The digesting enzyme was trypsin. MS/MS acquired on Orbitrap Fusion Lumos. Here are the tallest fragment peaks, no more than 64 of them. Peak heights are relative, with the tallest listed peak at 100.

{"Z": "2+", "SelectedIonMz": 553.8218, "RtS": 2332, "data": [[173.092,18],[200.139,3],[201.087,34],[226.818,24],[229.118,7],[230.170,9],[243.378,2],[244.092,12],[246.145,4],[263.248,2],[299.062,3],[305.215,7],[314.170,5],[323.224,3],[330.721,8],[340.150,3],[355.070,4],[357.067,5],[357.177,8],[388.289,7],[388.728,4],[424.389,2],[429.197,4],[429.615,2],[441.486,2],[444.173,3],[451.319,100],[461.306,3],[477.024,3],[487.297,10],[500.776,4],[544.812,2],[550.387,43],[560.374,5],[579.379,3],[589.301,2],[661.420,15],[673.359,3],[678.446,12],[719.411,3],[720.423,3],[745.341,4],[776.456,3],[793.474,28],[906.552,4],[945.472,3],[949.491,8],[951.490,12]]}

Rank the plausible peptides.
AEIDQVK(+304.21) [0.98]

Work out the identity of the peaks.
173.092  a2
201.087  b2
229.118  internal ID
244.092  internal DQ
305.215  intact tag
314.170  b3
357.177  internal IDQ
388.728  y4-NH3^2
429.197  b4
451.319  y1
544.812  prec-H2O^2
550.387  y2
661.420  y3-NH3
678.446  y3
793.474  y4
906.552  y5

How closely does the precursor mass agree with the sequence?
We calculate m/z 553.8225, so the error is -1.2 ppm.

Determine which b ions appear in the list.
b2, b3 and b4.

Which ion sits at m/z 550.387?
m/z 550.387, ion y2, the last 2 residues (VK), charge 1+.

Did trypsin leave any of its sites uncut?
No, none.